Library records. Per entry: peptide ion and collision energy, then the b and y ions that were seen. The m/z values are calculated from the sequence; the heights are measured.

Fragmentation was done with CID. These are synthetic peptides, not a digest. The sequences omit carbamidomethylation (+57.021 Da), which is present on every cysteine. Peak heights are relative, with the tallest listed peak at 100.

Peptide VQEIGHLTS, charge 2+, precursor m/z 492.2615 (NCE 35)
{207.10, 6} <y2+>
{228.13, 48} <b2+>
{229.12, 5} <y4++>
{257.63, 2} <y5++>
{320.18, 1} <y3+>
{332.67, 2} <b6++>
{357.18, 24} <b3+>
{378.70, 1} <y7++>
{389.22, 5} <b7++>
{439.74, 82} <b8++>
{442.73, 18} <y8++>
{457.24, 5} <y4+>
{470.26, 18} <b4+>
{514.26, 23} <y5+>
{527.28, 1} <b5+>
{627.35, 26} <y6+>
{664.34, 6} <b6+>
{756.39, 100} <y7+>
{777.43, 16} <b7+>
{878.47, 9} <b8+>
{884.45, 3} <y8+>

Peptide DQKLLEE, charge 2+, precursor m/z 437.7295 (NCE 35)
{148.06, 31} <y1+>
{243.14, 6} <b4++>
{244.09, 36} <b2+>
{277.10, 24} <y2+>
{299.68, 2} <b5++>
{316.19, 2} <y5++>
{364.20, 16} <b6++>
{372.19, 27} <b3+>
{380.22, 21} <y6++>
{390.19, 16} <y3+>
{485.27, 16} <b4+>
{503.27, 17} <y4+>
{598.36, 62} <b5+>
{631.37, 100} <y5+>
{727.40, 72} <b6+>

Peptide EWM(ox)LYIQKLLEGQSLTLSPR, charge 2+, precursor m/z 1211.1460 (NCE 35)
{359.20, 5} <y3+>
{573.34, 15} <y5+>
{686.42, 10} <y6+>
{721.42, 15} <y13++>
{739.31, 10} <b5+>
{773.45, 20} <y7+>
{852.40, 15} <b6+>
{901.51, 10} <y8+>
{923.53, 5} <y16++>
{958.53, 100} <y9+>
{980.45, 15} <b7+>
{1053.58, 10} <y18++>
{1075.56, 10} <b18++>
{1087.57, 65} <y10+>
{1146.62, 30} <y19++>
{1200.66, 55} <y11+>
{1221.63, 10} <b9+>
{1313.74, 80} <y12+>
{1334.72, 15} <b10+>
{1441.84, 40} <y13+>
{1463.76, 20} <b11+>
{1569.90, 45} <y14+>
{1682.98, 25} <y15+>
{1846.04, 10} <y16+>

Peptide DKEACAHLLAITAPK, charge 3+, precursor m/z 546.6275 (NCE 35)
{244.13, 11} <b2+>
{315.20, 3} <y3+>
{373.17, 5} <b3+>
{406.67, 15} <b7++>
{413.77, 1} <y8++>
{416.25, 4} <y4+>
{463.21, 17} <b8++>
{482.30, 6} <y9++>
{517.82, 3} <y10++>
{519.76, 10} <b9++>
{529.33, 11} <y5+>
{555.27, 4} <b10++>
{597.84, 8} <y11++>
{600.37, 18} <y6+>
{604.24, 1} <b5+>
{611.82, 3} <b11++>
{633.36, 38} <y12++>
{662.34, 3} <b12++>
{675.28, 3} <b6+>
{697.88, 100} <y13++>
{713.46, 25} <y7+>
{746.38, 2} <b14++>
{812.34, 5} <b7+>
{826.54, 11} <y8+>
{963.60, 2} <y9+>

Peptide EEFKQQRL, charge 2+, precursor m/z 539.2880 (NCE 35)
{259.09, 9} <b2+>
{288.20, 4} <y2+>
{336.71, 9} <y5++>
{410.25, 100} <y6++>
{416.26, 22} <y3+>
{473.74, 43} <b7++>
{474.77, 26} <y7++>
{544.32, 39} <y4+>
{672.42, 17} <y5+>
{819.48, 17} <y6+>

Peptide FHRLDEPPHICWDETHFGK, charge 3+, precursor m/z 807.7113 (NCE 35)
{285.13, 4} <b2+>
{295.16, 3} <y5++>
{335.18, 3} <b5++>
{351.20, 12} <y3+>
{359.68, 2} <y6++>
{399.70, 2} <b6++>
{417.19, 2} <y7++>
{441.24, 4} <b3+>
{448.22, 10} <b7++>
{488.26, 6} <y4+>
{496.75, 12} <b8++>
{510.23, 4} <y8++>
{554.32, 3} <b4+>
{565.28, 41} <b9++>
{589.31, 14} <y5+>
{590.25, 6} <y9++>
{621.82, 20} <b10++>
{646.79, 5} <y10++>
{669.35, 69} <b5+>
{701.84, 21} <b11++>
{715.32, 9} <y11++>
{718.35, 19} <y6+>
{763.85, 8} <y12++>
{794.88, 5} <b12++>
{798.39, 100} <b6+>
{812.37, 4} <y13++>
{833.38, 10} <y7+>
{852.39, 29} <b13++>
{876.89, 3} <y14++>
{895.44, 7} <b7+>
{916.91, 30} <b14++>
{934.41, 2} <y15++>
{967.44, 17} <b15++>
{990.95, 3} <y16++>
{992.49, 3} <b8+>
{1019.46, 14} <y8+>
{1035.97, 14} <b16++>
{1069.00, 2} <y17++>
{1109.50, 16} <b17++>
{1129.55, 13} <b9+>
{1138.01, 3} <b18++>
{1179.49, 39} <y9+>
{1242.64, 5} <b10+>
{1292.57, 14} <y10+>
{1402.67, 1} <b11+>
{1429.63, 3} <y11+>
{1526.68, 2} <y12+>

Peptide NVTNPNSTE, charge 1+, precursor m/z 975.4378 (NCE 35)
{429.21, 2} <b4+>
{450.18, 1} <y4+>
{526.26, 1} <b5+>
{547.24, 100} <y5+>
{640.30, 6} <b6+>
{661.28, 36} <y6+>
{727.34, 13} <b7+>
{762.33, 28} <y7+>
{828.38, 39} <b8+>
{861.39, 2} <y8+>